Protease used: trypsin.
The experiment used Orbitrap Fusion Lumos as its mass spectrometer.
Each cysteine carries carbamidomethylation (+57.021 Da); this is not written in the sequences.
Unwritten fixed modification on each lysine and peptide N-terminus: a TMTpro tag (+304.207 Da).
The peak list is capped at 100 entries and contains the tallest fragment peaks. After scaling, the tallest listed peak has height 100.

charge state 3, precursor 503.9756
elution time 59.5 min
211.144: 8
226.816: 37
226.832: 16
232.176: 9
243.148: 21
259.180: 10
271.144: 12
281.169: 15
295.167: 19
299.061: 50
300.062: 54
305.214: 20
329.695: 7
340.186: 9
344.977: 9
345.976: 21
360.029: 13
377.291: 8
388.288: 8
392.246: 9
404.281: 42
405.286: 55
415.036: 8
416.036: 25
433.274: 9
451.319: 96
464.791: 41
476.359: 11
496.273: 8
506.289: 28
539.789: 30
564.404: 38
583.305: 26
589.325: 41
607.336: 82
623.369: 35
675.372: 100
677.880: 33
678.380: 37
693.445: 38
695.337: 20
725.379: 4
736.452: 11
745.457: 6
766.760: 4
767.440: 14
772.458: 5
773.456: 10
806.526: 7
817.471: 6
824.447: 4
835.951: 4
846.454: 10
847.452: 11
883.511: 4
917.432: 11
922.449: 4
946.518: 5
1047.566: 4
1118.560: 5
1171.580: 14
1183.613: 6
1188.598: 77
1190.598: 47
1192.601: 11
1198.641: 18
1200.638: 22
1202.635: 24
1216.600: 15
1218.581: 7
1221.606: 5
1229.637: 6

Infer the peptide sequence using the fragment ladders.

Taking the precursor at m/z 503.9756 with its charge of 3+, we get a neutral mass of 1508.905 Da.

Here is the y series, read from the C-terminus and starting from water plus a proton (19.018):
y1 451.319: +432.301 = K(+304.21)
y2 564.404: +113.085 = L/I
y3 693.445: +129.041 = E
y4 806.526: +113.081 = L/I
Taking the last y ion from MH+ leaves 703.39 = an unread stretch

b series read N-terminus first; origin at a proton (1.007):
b1 392.246: +391.239 = S with the terminal +304.21
b2 506.289: +114.043 = N
b3 607.336: +101.047 = T
b5 817.471: +210.135 = possibly L/I + P
b6 946.518: +129.047 = E
MH+ - H2O - last b ion: 545.38 = possibly K(+304.21) + L/I

Given the precursor mass, the b ion at 607.336 and the y ion at 806.526 break bonds that are 97.06 apart: P

The assignment is SNTPIELK, and calculation gives its mass as 1508.906 Da. These steps cannot tell L from I.

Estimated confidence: secure
Marked peaks:
- whole tag, 305.214
- internal PIE, 340.186
- b_1, 392.246
- y_1, 451.319
- b_2, 506.289
- y_2, 564.404
- b_3-H2O, 589.325
- b_3, 607.336
- y_3, 693.445
- y_4, 806.526
- b_5, 817.471
- b_6, 946.518